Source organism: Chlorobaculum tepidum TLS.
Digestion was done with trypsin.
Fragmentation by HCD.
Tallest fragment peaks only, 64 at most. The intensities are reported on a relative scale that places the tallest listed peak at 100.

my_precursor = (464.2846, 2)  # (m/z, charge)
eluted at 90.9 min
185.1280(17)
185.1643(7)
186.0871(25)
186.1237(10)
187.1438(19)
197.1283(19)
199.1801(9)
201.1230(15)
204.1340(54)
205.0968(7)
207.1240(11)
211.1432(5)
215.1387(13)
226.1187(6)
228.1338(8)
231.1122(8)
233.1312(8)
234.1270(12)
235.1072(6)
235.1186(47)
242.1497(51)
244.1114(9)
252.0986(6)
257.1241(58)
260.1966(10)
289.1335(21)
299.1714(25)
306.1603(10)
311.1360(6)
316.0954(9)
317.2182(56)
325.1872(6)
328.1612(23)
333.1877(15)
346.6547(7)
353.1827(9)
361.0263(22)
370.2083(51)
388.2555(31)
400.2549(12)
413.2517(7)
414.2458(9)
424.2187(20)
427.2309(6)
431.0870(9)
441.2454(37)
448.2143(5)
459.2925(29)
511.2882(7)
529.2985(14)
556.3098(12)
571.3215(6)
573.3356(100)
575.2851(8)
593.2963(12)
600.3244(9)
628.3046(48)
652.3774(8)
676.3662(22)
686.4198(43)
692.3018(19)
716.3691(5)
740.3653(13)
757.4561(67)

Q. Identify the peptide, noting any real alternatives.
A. GLAINAAIGK
Chance of being right: 99%

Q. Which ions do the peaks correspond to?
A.
| m/z | ion |
|---|---|
| 186.12 | y2-H2O |
| 204.13 | y2 |
| 242.15 | b3 |
| 257.12 | int. NAA |
| 299.17 | int. AIN |
| 317.22 | y3 |
| 370.21 | int. AINA |
| 388.26 | y4 |
| 459.29 | y5 |
| 556.31 | y6-NH3 |
| 573.34 | y6 |
| 686.42 | y7 |
| 757.46 | y8 |

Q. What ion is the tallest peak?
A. The annotation at m/z 573.3356 is y6, which stands for the last 6 residues (NAAIGK), charge 1+.